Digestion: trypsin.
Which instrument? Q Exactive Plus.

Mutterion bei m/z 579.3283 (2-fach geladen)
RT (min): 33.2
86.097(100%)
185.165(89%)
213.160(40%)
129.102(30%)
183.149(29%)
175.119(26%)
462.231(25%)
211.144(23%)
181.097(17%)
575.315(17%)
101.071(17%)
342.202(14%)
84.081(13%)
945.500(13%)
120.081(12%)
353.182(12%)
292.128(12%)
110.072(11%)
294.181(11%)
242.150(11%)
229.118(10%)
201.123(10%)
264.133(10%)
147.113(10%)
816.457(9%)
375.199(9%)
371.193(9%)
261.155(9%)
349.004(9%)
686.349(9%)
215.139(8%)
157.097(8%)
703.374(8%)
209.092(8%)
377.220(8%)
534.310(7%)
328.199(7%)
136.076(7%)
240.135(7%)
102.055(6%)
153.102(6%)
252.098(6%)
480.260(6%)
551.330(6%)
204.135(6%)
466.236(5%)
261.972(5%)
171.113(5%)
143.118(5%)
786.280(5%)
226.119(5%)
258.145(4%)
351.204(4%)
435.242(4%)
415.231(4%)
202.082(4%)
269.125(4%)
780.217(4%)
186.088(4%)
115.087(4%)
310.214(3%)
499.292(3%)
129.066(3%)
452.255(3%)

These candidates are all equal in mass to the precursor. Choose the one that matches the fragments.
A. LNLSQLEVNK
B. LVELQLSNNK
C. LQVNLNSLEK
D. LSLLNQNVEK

B, i.e. LVELQLSNNK.

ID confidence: very strong, 99%
Peak identities: immonium L/I at 86.097, a2 at 185.165, b2 at 213.160, y1-H2O at 129.102, y4 at 462.231, y5 at 575.315, immonium Q at 101.071, b3 at 342.202, immonium K-NH3 at 84.081, y8 at 945.500, internal ELQ-H2O at 353.182, internal LQ at 242.150, internal VE at 229.118, internal LS at 201.123, y1 at 147.113, y7 at 816.457, y3 at 375.199, internal ELQ at 371.193, y2 at 261.155, y6-NH3 at 686.349, y6 at 703.374, immonium E at 102.055, internal SN at 202.082